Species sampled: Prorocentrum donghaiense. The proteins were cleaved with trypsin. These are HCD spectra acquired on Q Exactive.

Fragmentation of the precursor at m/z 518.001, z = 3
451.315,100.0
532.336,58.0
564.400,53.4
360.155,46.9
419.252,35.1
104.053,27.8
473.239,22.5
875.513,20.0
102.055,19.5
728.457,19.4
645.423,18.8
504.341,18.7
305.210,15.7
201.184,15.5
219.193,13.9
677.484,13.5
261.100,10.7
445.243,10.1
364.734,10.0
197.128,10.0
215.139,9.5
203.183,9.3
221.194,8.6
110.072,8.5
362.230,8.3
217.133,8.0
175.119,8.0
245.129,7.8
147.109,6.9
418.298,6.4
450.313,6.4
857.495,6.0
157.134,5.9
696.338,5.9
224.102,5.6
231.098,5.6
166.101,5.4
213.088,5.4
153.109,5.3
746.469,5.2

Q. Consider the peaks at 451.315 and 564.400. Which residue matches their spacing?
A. Between the peaks lies a gap of 113.085, matching leucine or isoleucine (L/I), for which the residue mass is 113.084.

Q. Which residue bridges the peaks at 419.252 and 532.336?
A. Observed difference: 113.084. Matching residue: leucine or isoleucine (L/I). Residue mass: 113.084.

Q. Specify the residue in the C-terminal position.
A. It is lysine (K).

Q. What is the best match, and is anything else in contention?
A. [+304.2054]-GGILTELLK[+304.2054]
Confidence: confident
Also possible: nothing close

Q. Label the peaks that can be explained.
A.
m/z 451.315: y1
m/z 532.336: b3
m/z 564.400: y2
m/z 419.252: b2
m/z 875.513: b6
m/z 102.055: imm(E)
m/z 728.457: b5-18
m/z 645.423: b4
m/z 504.341: a3
m/z 305.210: tag ion
m/z 677.484: y3
m/z 197.128: LT-18 internal
m/z 215.139: LT internal
m/z 362.230: b1
m/z 857.495: b6-18
m/z 231.098: TE internal
m/z 213.088: TE-18 internal
m/z 746.469: b5

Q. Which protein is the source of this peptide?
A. ATP synthase subunit alpha (PCOR1329_LOCUS52750, A0ABN9UY11, Prorocentrum cordatum), residues 481 to 489; number of other genes with the same peptide: 2.

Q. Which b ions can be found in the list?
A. b1, b2, b3, b4, b5 and b6.

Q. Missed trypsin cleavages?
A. No.